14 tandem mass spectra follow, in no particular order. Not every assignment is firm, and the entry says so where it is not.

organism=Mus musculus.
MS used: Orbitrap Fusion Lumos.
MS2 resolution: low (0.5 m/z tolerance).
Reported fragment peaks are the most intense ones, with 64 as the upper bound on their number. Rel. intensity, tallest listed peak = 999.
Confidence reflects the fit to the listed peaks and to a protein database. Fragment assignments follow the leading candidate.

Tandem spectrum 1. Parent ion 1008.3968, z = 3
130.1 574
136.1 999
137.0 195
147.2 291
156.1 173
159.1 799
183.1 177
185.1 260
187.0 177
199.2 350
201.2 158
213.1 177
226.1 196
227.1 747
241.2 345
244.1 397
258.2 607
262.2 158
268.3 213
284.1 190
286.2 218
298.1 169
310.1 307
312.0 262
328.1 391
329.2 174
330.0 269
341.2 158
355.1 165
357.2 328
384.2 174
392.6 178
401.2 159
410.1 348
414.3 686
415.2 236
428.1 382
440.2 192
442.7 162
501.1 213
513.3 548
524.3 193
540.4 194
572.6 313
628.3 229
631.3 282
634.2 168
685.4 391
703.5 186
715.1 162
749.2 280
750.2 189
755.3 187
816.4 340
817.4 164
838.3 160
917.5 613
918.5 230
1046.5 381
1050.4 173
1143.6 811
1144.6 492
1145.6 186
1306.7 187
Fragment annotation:
y1 +K	147.2
y3 +PL	357.2
y4 +G	414.3
y5 +V	513.3
y6 +D	628.3
y7 +G	685.4
y8 +M	816.4
y9 +T	917.5
y10 +E	1046.5
y11 +P	1143.6
y14++ +DS[+79.9663]A	749.2
b2 +WV	286.2
b3 +D	401.2
b3++	201.2
b13-H2O++	755.3
a2	258.2
imm W	159.1
y4 13C	415.2
y8 13C	817.4
y9 13C	918.5
y11 13C	1144.6
Likeliest peptide: WVDSS[+79.9663]PENSGSDWDS[+79.9663]APETMGDVGPLK (20%); else WVDSS[+79.9663]PENS[+79.9663]GSDWDSAPETMGDVGPLK (20%); else WVDSS[+79.9663]PENSGS[+79.9663]DWDSAPETMGDVGPLK (15%); else WVDS[+79.9663]S[+79.9663]PENSGSDWDSAPETMGDVGPLK (15%)
The fragments leave the site open.

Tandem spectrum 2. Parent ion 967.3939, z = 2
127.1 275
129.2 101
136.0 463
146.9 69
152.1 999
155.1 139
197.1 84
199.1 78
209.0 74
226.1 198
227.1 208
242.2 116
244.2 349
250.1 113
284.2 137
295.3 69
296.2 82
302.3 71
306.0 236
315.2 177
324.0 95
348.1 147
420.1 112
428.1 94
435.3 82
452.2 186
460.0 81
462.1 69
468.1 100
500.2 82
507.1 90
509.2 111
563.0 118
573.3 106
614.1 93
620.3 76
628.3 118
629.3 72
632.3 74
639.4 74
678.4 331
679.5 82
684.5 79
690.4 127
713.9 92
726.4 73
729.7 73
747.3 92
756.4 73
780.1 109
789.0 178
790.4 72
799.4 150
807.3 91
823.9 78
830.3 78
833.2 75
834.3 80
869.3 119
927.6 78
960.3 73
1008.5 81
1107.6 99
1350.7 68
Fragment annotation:
y2 +PK	244.2
y3 +A	315.2
y4 +H	452.2
y6 +PE	678.4
b2 +GP	155.1
b3 +S	242.2
y1-H2O	129.2
y2-H2O	226.1
y2-NH3	227.1
y4-NH3	435.3
y7-H3PO4	747.3
a2	127.1
y6 13C	679.5
Likeliest peptide: GPSPEGSSSSESS[+79.9663]PEHAPK (75%); else GPSPEGSSSSES[+79.9663]SPEHAPK (10%)
The fragments leave the site open.

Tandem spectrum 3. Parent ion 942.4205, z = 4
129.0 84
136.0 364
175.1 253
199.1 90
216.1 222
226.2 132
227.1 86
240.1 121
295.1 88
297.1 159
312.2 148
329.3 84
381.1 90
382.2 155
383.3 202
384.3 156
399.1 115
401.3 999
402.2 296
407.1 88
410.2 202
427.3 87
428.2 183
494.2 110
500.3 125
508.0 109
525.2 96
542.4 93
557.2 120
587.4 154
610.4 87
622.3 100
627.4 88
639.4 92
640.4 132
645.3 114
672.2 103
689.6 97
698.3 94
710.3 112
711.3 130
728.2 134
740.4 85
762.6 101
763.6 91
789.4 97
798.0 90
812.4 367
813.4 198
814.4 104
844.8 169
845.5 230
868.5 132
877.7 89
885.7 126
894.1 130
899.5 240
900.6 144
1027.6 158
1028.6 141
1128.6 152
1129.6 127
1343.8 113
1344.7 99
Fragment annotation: none made
Likeliest peptide: unassigned

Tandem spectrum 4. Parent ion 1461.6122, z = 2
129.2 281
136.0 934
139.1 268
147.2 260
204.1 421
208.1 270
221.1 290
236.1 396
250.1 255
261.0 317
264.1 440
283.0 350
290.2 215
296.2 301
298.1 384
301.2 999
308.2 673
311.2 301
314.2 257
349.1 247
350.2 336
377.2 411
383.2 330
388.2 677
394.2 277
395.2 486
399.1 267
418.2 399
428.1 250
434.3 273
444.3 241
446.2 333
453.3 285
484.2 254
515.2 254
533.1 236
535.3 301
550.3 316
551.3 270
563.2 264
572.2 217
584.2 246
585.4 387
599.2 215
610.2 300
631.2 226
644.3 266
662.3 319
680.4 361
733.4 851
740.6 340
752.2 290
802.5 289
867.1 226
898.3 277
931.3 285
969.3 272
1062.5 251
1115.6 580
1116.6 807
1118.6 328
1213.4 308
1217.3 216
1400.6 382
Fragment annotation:
y1 +K	147.2
y2 +G	204.1
y3 +P	301.2
y4 +S	388.2
y5 +F	535.3
y7 +PT	733.4
y10 +SES[+79.9663]	1116.6
y11 +P	1213.4
b2 +GY	221.1
b3 +S	308.2
y1-H2O	129.2
y8-H3PO4	802.5
y11-H3PO4	1115.6
y14-H3PO4	1400.6
b3-H2O	290.2
b4-H2O	453.3
imm Y	136.0
Likeliest peptide: GYSYFTGSSPPLS[+79.9663]PSTPSES[+79.9663]PTFSPGK (35%); else GYSYFTGSS[+79.9663]PPLSPSTPSES[+79.9663]PTFSPGK (25%); else GYSY[+79.9663]FTGSSPPLSPSTPSES[+79.9663]PTFSPGK (5%); else GYS[+79.9663]YFTGSSPPLSPSTPSES[+79.9663]PTFSPGK (5%)
The fragments leave the site open.

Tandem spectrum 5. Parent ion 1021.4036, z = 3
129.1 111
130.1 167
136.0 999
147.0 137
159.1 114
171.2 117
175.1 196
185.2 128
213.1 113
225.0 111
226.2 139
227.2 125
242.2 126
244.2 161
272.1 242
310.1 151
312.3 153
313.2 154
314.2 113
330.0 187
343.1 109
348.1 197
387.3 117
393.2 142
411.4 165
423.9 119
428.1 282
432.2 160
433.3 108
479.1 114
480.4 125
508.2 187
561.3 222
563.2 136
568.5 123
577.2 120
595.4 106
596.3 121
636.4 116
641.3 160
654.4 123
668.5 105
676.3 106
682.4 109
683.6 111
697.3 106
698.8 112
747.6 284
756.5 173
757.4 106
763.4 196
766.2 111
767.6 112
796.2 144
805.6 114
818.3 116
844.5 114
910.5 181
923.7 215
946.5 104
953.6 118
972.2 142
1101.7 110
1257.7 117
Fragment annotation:
y1 +R	175.1
y4 +GSL	432.2
y5 +E	561.3
y6 +D	676.3
b2 +SA	159.1
b3 +L	272.1
b5 +VH	508.2
b6 +S	595.4
b8-H3PO4	763.4
b12-H3PO4	1257.7
a3	244.2
imm Y	136.0
Likeliest peptide: SALVHSS[+79.9663]VETYTPPDT[+79.9663]SSAS[+79.9663]EDEGSLR (35%); else SALVHSSVETYT[+79.9663]PPDT[+79.9663]SSASEDEGS[+79.9663]LR (15%); else SALVHSS[+79.9663]VETYTPPDT[+79.9663]SS[+79.9663]ASEDEGSLR (15%); else SALVHSS[+79.9663]VETYTPPDT[+79.9663]S[+79.9663]SASEDEGSLR (15%)
The fragments leave the site open.

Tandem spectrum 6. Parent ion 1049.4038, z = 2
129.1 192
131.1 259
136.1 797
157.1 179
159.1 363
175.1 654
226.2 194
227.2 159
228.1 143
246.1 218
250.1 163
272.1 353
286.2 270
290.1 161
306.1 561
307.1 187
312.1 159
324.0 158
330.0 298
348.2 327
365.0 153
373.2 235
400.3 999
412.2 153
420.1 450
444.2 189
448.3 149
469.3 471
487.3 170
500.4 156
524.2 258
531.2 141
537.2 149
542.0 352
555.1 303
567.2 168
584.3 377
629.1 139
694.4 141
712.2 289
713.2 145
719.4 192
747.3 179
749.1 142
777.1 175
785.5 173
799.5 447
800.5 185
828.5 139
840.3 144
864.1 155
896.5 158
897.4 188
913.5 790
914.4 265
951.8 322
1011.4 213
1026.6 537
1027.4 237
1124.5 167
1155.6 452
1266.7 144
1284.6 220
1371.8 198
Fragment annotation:
y1 +R	175.1
y3 +PK	400.3
y4 +S[+79.9663]	567.2
y7 +SQD	897.4
y8 +N	1011.4
y9 +L	1124.5
b2 +SA	159.1
b3 +S	246.1
b5 +SD	448.3
b6 +T[+79.9663]	629.1
y1-H2O	157.1
y2-NH3	286.2
y4-H3PO4	469.3
y5-H3PO4	584.3
y6-H3PO4	712.2
y7-H3PO4	799.5
y9-H3PO4	1026.6
y10-H3PO4	1155.6
y11-H3PO4	1284.6
y12-H3PO4	1371.8
y13-H3PO4++	777.1
b6-H3PO4	531.2
b8-H3PO4	747.3
a2	131.1
a5	420.1
y8-H3PO4 or b17-H3PO4++	913.5
y6-H3PO4 13C	713.2
y7-H3PO4 13C	800.5
y9-H3PO4 13C	1027.4
Likeliest peptide: SASSDT[+79.9663]SEELNSQDS[+79.9663]PKR (75%); else SASS[+79.9663]DTSEELNSQDS[+79.9663]PKR (10%); else SASSDTS[+79.9663]EELNSQDS[+79.9663]PKR (10%)
The fragments leave the site open.

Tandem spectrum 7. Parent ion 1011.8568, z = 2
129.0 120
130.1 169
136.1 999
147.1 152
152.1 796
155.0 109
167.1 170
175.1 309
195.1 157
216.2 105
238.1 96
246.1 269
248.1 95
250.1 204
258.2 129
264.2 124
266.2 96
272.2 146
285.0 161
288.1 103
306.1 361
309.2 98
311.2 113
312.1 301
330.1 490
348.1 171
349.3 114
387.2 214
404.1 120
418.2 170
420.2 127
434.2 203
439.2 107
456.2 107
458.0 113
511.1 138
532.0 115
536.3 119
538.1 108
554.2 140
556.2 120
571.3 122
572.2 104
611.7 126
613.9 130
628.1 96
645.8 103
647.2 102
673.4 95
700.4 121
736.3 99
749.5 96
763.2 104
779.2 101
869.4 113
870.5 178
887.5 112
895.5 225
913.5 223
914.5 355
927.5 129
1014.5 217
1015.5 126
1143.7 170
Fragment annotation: none made
Likeliest peptide: unidentified

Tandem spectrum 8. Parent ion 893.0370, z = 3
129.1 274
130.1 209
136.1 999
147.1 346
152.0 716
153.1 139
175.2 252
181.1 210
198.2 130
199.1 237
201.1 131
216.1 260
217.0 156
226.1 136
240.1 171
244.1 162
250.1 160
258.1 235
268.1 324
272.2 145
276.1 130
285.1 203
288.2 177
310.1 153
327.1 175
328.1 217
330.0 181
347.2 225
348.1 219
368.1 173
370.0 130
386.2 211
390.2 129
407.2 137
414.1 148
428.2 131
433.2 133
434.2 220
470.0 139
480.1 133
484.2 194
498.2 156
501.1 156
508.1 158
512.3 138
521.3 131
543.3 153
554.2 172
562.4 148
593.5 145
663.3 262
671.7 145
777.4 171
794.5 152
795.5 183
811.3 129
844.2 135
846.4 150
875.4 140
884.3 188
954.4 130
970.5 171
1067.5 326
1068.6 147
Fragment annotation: none made
Likeliest peptide: no peptide assigned

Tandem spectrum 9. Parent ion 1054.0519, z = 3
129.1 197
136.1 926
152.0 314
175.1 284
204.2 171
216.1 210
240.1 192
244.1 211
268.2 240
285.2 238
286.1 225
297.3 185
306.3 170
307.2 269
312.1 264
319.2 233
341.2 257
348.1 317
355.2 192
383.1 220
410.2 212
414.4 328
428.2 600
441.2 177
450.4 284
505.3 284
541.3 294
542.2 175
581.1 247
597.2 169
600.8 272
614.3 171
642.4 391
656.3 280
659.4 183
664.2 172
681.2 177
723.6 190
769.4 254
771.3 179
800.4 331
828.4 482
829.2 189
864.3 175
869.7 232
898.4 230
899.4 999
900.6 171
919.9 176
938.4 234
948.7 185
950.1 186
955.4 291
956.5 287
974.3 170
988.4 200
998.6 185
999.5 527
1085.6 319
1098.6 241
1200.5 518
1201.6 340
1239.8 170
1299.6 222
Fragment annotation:
y1 +R	175.1
y3 +SG	319.2
y5 +SV	505.3
y6 +H	642.4
y7 +E	771.3
y8 +G	828.4
y9 +A	899.4
y9++	450.4
y10 +V	998.6
y11 +S	1085.6
y12 +D	1200.5
y12++	600.8
y13 +V	1299.6
y15++ +S[+79.9663]A	769.4
b3-H3PO4	268.2
b3-H2O	348.1
y8 13C	829.2
y9 13C	900.6
y12 13C	1201.6
Likeliest peptide: TS[+79.9663]PADHGGS[+79.9663]VGS[+79.9663]ESGGS[+79.9663]AVDSVAGEHSVSGR (10%); else TSPADHGGS[+79.9663]VGS[+79.9663]ES[+79.9663]GGS[+79.9663]AVDSVAGEHSVSGR (10%); else TS[+79.9663]PADHGGSVGS[+79.9663]ES[+79.9663]GGS[+79.9663]AVDSVAGEHSVSGR (10%); else TS[+79.9663]PADHGGS[+79.9663]VGSES[+79.9663]GGS[+79.9663]AVDSVAGEHSVSGR (10%)
The fragments leave the site open.

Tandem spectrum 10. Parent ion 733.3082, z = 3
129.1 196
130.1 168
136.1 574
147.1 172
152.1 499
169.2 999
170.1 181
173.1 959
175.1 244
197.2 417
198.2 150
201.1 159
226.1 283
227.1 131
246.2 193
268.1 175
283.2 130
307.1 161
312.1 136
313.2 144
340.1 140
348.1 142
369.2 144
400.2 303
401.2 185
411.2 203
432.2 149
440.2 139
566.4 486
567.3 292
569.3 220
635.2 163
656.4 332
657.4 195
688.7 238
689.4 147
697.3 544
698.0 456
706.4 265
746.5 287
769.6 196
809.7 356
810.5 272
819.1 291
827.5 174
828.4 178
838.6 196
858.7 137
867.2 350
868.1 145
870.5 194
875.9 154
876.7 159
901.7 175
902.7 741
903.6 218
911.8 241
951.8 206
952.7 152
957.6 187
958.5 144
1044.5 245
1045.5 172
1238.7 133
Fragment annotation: none made
Likeliest peptide: none found

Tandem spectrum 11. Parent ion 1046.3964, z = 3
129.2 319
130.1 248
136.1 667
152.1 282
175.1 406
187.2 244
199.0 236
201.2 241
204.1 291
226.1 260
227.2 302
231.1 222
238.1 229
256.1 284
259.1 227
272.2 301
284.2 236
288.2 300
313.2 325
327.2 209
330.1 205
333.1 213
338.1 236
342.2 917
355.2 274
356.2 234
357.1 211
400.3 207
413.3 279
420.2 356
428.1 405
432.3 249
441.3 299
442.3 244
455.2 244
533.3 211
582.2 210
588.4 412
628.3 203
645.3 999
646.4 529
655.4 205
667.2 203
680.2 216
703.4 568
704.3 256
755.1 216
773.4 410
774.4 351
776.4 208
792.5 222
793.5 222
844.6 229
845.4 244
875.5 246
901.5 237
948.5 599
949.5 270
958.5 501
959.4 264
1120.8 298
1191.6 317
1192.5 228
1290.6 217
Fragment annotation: none made
Likeliest peptide: no peptide assigned

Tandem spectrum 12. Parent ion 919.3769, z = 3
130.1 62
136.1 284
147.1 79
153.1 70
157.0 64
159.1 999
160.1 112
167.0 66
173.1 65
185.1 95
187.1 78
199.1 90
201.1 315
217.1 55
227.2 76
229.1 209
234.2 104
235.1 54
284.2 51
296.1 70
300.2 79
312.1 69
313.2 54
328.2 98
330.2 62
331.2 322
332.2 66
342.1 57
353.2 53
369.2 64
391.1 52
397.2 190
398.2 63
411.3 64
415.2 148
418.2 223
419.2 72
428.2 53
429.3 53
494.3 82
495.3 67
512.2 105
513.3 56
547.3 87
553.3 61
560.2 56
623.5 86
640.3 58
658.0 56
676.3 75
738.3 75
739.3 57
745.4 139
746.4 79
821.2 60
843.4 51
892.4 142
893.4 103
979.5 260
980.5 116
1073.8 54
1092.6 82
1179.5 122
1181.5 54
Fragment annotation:
y1 +K	147.1
y2 +S	234.2
y3 +P	331.2
y4 +S	418.2
y5 +E	547.3
y7 +S[+79.9663]E	843.4
b2 +DL	229.1
b3 +W	415.2
b4 +P	512.2
y1-NH3	130.1
y2-NH3	217.1
y7-H3PO4	745.4
y8-H3PO4	892.4
y9-H3PO4	979.5
y10-H3PO4	1092.6
y11-H3PO4	1179.5
b3-H2O	397.2
b4-H2O	494.3
a2	201.1
imm W	159.1
b3-H2O 13C	398.2
y4 13C	419.2
y7-H3PO4 13C	746.4
y8-H3PO4 13C	893.4
y9-H3PO4 13C	980.5
Likeliest peptide: DLWPMVS[+79.9663]PEDTQSLSFS[+79.9663]EESPSK (85%); else DLWPMVSPEDT[+79.9663]QSLSFS[+79.9663]EESPSK (5%)
The fragments leave the site open.
Calculated mass: 2755.1013 Da
Mass error: +2.7 ppm
Bonds covered: 9 of 22

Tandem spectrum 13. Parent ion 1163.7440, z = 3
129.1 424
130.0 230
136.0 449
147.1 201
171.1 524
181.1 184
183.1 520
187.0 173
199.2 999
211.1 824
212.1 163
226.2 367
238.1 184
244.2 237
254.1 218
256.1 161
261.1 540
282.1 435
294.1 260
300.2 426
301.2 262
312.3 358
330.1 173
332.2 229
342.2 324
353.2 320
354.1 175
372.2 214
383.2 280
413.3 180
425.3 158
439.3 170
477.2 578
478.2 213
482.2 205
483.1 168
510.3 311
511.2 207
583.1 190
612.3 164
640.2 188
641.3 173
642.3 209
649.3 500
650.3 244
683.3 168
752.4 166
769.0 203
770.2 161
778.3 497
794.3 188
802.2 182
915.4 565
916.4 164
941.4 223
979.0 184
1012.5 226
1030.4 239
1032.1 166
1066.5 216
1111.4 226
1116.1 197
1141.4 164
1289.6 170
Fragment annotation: none made
Likeliest peptide: unidentified

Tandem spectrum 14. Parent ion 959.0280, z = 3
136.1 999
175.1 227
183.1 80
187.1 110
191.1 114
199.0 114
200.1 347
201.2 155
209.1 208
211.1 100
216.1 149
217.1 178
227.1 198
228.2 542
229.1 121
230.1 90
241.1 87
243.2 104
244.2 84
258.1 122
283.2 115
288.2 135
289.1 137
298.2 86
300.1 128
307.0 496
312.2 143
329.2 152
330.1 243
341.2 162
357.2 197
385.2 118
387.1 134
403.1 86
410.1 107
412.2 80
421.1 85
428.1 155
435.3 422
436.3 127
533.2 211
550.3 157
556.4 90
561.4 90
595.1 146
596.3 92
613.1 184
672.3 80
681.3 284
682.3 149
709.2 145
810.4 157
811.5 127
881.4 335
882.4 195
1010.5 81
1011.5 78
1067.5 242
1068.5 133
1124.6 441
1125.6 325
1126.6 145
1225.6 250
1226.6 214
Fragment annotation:
y1 +R	175.1
y2 +L	288.2
y3 +F	435.3
y4 +D	550.3
y5 +M	681.3
y5++	341.2
y6 +E	810.4
y7 +A	881.4
y8 +E	1010.5
y9 +G	1067.5
y10 +G	1124.6
y11 +T	1225.6
b2 +VQ	228.2
b3 +E	357.2
b5 +AQ	556.4
b2-NH3	211.1
a2	200.1
a3	329.2
y3 13C	436.3
y5 13C	682.3
y7 13C	882.4
y9 13C	1068.5
y10 13C	1125.6
y11 13C	1226.6
Likeliest peptide: VQEAQDS[+79.9663]DS[+79.9663]DTEGGATGGEAEMDFLR (35%); else VQEAQDS[+79.9663]DSDT[+79.9663]EGGATGGEAEMDFLR (30%); else VQEAQDSDS[+79.9663]DT[+79.9663]EGGATGGEAEMDFLR (25%)
The fragments leave the site open.